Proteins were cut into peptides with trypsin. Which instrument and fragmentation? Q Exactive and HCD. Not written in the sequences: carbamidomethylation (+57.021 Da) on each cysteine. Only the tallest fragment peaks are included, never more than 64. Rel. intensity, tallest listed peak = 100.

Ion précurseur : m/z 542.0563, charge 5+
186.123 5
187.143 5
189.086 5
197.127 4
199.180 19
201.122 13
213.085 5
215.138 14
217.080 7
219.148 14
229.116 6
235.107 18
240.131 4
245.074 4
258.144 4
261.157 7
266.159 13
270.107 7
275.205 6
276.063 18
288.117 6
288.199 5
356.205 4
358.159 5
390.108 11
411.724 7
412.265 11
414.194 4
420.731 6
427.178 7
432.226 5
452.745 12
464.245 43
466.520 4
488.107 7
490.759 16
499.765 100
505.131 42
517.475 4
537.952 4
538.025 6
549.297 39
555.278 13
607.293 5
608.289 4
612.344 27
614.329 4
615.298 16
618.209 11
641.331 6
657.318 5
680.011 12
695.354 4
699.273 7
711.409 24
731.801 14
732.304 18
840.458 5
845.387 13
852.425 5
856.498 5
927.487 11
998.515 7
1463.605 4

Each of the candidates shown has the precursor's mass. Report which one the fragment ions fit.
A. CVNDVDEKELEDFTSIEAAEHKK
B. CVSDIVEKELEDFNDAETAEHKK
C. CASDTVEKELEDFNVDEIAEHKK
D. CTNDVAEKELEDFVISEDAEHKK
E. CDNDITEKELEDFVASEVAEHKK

E (CDNDITEKELEDFVASEVAEHKK). Matched fragment ions of the b and y series: 3 for A, 3 for B, 3 for C, 3 for D and 17 for E.

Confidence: high
Ions assigned: y9++ = 499.765 | y8++ = 464.245 | b4+ = 505.131 | y10++ = 549.297 | y5+ = 612.344 | y6+ = 711.409 | b12++ iso1 = 732.304 | b2+ = 276.063 | y9-H2O++ = 490.759 | b12++ = 731.801 | internal IT = 215.138 | internal DI-CO = 201.122 | internal HK = 266.159 | y8+ = 927.487 | y3+ = 412.265 | b3+ = 390.108 | b5+ = 618.209 | y9+ = 998.515 | internal SE = 217.080 | internal ASE-H2O = 270.107 | b4-NH3+ = 488.107 | y7-H2O++ = 411.724 | internal DI = 229.116 | internal ASE = 288.117 | y7++ = 420.731 | y2+ = 275.205 | internal SE-CO = 189.086 | y7+ = 840.458 | internal LED = 358.159 | internal IT-CO = 187.143 | y6++ = 356.205 | internal IT-H2O = 197.127 | internal EK = 258.144 | internal ED = 245.074 | internal EK-H2O = 240.131